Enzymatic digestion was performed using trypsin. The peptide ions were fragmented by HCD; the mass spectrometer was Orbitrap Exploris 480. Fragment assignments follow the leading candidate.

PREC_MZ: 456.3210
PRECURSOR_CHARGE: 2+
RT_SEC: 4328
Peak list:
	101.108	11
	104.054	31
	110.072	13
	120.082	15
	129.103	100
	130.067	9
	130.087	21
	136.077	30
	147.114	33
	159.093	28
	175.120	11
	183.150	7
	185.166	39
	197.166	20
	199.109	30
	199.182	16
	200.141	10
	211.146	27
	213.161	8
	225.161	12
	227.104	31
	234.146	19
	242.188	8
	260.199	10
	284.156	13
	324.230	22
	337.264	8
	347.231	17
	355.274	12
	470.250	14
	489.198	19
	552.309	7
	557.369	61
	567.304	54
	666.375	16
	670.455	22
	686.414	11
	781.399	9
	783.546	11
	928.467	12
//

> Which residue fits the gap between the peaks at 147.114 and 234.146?
The gap equals 87.032 and corresponds to serine (S), which has a residue mass of 87.032.

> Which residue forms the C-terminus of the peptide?
K = lysine.

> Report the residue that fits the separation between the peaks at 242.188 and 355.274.
The gap amounts to 113.086; the matching residue is leucine or isoleucine (L/I) at residue mass 113.084.

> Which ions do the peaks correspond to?
a1 at 101.108; y1-H2O at 129.103; y1-NH3 at 130.087; y1 at 147.114; b2-NH3 at 225.161; y2 at 234.146; b2 at 242.188; internal LIP at 324.230; b3-H2O at 337.264; y3 at 347.231; b3 at 355.274; y5 at 557.369; y6 at 670.455; y7 at 783.546

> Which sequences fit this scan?
KLIPLLSK (high)
Looks chimeric with: VIPEFDVPGHTR/3 at m/z 456.24, with y1 at 175.120; b2 at 213.161; y4 at 470.250; y5 at 567.304; y6 at 666.375; y7 at 781.399; y8 at 928.467